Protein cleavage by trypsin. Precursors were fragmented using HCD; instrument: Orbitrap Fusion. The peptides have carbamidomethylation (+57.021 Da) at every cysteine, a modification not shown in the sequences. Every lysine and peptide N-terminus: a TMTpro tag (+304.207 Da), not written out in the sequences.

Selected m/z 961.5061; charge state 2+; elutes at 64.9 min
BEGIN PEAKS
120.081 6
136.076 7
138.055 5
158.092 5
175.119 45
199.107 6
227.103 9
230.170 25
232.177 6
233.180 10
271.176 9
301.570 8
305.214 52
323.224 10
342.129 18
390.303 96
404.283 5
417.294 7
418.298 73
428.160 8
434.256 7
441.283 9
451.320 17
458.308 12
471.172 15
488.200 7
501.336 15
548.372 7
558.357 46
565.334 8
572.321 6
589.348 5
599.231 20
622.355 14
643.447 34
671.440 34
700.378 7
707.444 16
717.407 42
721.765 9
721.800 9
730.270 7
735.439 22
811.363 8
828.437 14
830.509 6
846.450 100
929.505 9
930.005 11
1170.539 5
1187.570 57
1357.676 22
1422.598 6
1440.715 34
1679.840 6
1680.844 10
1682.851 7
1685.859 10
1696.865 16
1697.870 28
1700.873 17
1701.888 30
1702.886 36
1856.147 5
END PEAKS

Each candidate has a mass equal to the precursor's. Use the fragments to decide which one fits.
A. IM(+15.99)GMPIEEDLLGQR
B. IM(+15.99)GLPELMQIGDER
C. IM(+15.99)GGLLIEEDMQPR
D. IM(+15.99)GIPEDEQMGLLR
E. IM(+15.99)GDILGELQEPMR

IM(+15.99)GIPEDEQMGLLR, option D. Series b and y, matched ions: 5 for A, 7 for B, 5 for C, 11 for D and 5 for E.

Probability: 99%
Fragment matches: 175.12 = y1; 458.31 = y4; 589.35 = y5; 717.41 = y6; 846.45 = y7; 1187.57 = y10; 1357.68 = y12; 418.30 = b1; 565.33 = b2; 622.36 = b3; 735.44 = b4; 158.09 = y1-NH3; 271.18 = y2-NH3; 441.28 = y4-NH3; 572.32 = y5-NH3; 700.38 = y6-NH3; 828.44 = y7-H2O; 1170.54 = y10-NH3; 1440.72 = y13-CH4SO; 501.34 = b2-CH4SO; 558.36 = b3-CH4SO; 671.44 = b4-CH4SO; 390.30 = a1; 707.44 = a4; 929.51 = prec-CH4SO++; 199.11 = internal PE-CO; 227.10 = internal PE; 342.13 = internal PED; 471.17 = internal PEDE; 599.23 = internal PEDEQ; 730.27 = internal PEDEQM; 305.21 = cleaved tag; 930.01 = prec-CH4SO++ isotope